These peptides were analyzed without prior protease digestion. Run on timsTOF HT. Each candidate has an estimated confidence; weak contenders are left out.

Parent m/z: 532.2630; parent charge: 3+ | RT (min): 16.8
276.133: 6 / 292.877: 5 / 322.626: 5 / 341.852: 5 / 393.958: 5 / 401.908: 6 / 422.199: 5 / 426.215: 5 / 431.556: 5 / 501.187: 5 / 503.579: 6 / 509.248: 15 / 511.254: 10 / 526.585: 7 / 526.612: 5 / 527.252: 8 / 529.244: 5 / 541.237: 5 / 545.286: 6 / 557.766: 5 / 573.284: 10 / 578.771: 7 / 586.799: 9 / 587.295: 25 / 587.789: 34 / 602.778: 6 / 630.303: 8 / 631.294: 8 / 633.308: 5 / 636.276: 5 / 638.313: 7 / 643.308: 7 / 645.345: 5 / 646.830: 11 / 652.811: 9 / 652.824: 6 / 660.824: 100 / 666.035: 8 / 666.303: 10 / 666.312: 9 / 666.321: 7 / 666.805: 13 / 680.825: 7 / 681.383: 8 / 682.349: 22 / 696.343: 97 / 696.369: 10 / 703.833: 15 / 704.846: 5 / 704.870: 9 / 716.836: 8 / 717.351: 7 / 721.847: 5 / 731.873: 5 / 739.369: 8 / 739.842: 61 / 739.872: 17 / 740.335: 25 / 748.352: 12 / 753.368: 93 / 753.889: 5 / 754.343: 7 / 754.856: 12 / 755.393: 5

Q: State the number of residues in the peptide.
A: 14 residues.

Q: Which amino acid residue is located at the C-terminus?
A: A, that is, alanine.

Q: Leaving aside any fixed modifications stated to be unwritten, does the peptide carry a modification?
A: The answer is no.

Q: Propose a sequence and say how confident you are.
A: VFDRDNNRVGFANA, 0.99

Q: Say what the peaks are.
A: 276.133 is int GFA | 422.199 is y4 | 509.248 is b8(2+) | 526.585 is prec-NH3(3+) | 578.771 is b10-NH3(2+) | 587.295 is b10(2+) | 633.308 is b5 | 660.824 is b11(2+) | 666.312 is y12-NH3(2+) | 696.343 is b12(2+) | 739.842 is y13-NH3(2+) | 748.352 is y13(2+) | 753.368 is b13(2+)